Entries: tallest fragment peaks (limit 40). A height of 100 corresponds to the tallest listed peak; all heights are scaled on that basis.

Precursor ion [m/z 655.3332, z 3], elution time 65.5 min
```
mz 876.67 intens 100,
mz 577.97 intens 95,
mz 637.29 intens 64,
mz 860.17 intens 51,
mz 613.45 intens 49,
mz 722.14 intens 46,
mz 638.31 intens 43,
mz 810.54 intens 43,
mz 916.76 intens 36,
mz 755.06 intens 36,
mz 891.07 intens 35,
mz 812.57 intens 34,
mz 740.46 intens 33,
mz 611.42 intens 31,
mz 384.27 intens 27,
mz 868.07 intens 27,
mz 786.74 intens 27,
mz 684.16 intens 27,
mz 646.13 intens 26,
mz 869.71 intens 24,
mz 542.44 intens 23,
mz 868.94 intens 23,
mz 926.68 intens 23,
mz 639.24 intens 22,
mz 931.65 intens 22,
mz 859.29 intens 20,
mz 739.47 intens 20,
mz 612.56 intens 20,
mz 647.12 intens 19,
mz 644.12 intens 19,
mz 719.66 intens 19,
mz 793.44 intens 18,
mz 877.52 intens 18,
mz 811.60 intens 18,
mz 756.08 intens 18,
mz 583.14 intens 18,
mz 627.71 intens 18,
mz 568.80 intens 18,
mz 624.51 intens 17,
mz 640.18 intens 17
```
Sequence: NININAVAPGFIETDM[Oxidation]TK
Assignment confidence: good, 90%
Not ruled out: -
PTMs: oxidation on M16; Formula: C85H138N22O29S; Theoretical neutral mass: 1962.9721 Da; Precursor mass error: +2.9 ppm; Bond coverage: 5 of 17; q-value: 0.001; Observed mass: 1962.978 Da; Stretches of unproven order: N1-V7, P9-I12, T14-M16, T17-K18
Marked peaks: y10++ (577.97), b8+ (810.54), y6+ (740.46), y5+ (611.42), b16++ (859.29), b7+ (739.47), b8-NH3+ (793.44), b8+ M+1 (811.60)

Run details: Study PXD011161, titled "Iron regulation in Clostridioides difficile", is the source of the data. The biological source of the sample is Clostridioides difficile 050-P50-2011. Sample details: material: cells (cytoplasmic proteome); genotype: wild type; treatment: high iron; dose: 15 µM iron; time: exponential growth phase; medium: Clostridium difficile minimal medium (CDMM). The enzyme used for digestion was trypsin. Spectra were acquired by CID fragmentation; the instrument was LTQ Orbitrap Elite. The fragment scans are low resolution (about ±0.5 m/z).